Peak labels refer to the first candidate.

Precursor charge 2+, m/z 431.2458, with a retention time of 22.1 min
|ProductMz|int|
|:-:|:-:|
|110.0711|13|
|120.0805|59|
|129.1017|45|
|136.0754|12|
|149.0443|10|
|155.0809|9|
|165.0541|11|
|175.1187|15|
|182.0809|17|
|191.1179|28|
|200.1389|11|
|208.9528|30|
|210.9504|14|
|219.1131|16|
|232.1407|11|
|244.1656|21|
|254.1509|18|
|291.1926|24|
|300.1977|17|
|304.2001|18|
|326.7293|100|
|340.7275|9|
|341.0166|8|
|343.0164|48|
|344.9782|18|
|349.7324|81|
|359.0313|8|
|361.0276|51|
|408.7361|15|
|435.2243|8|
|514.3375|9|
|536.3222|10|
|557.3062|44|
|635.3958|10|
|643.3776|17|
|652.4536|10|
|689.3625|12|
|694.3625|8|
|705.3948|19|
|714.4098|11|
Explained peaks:
* 244.17 = y2 +PK
* 514.34 = y5 +AAK
* 643.38 = y6 +E
* 714.41 = y7 +A
* 219.11 = b2 +FA
* 129.10 = y1-18
* 191.12 = a2
* 120.08 = immonium F
Putative peptide: FAEAAKPK
Estimated confidence: high
Also possible: none found
Modified residues: none
Chemical formula: C40H64N10O11
Theoretical neutral mass: 860.4756 Da
Precursor mass error: +1.7 ppm
Share of listed intensity explained: 23%
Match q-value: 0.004
Protein match: Formyltetrahydrofolate deformylase (purU, P9WHM3)
Species: Mycobacterium tuberculosis
Stretches of unproven order: A4-K6, P7-K8

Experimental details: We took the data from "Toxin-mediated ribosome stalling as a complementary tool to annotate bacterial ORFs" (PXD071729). Biological source: Mycobacterium tuberculosis H37Rv. Proteolysis: trypsin. For these measurements the instrument was Orbitrap Eclipse.